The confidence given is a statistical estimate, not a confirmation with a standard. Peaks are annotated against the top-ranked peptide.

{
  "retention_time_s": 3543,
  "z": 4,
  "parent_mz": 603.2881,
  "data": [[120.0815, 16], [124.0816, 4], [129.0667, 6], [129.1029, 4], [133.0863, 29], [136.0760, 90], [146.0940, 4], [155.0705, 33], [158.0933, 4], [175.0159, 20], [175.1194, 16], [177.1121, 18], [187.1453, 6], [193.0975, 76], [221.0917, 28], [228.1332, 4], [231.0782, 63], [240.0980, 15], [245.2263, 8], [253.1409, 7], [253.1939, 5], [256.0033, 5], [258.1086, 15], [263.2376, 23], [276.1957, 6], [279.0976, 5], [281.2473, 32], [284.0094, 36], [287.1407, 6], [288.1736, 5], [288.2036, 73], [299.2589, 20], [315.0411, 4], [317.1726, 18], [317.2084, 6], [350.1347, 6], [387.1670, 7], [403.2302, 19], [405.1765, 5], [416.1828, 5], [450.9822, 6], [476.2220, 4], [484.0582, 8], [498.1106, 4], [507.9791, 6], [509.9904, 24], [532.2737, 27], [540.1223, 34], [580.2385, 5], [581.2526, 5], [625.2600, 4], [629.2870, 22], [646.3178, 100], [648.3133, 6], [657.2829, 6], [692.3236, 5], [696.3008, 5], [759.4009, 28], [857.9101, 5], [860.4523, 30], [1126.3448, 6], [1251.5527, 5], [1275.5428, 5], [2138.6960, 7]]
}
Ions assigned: 120.08 imm(F), 136.08 imm(Y), 158.09 y1-NH3, 175.12 y1, 193.10 a2, 221.09 b2, 228.13 int. LN, 240.10 int. EQ-H2O, 258.11 int. EQ, 279.10 int. YD, 288.20 y2, 350.13 b3, 387.17 int. EQF-H2O, 403.23 y3, 405.18 int. EQF, 532.27 y4, 625.26 b5, 629.29 y5-NH3, 646.32 y5, 696.30 b6, 759.40 y6, 857.91 y14++, 860.45 y7
Interpretation: GYEQFAYDGKDYLTLNEDLR, probability 99%
PTMs: none
Theoretical neutral mass: 2409.1125 Da
Matched intensity: 54%
Source protein: HLA class I histocompatibility antigen, alpha chain E (HLA-E, P13747)
Protein positions: 133-152
Taxon: Homo sapiens
Precursor neutral mass: 2409.123 Da

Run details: The origin of the sample is Homo sapiens. The protein sample was treated with trypsin for digestion. Spectra were acquired by HCD fragmentation.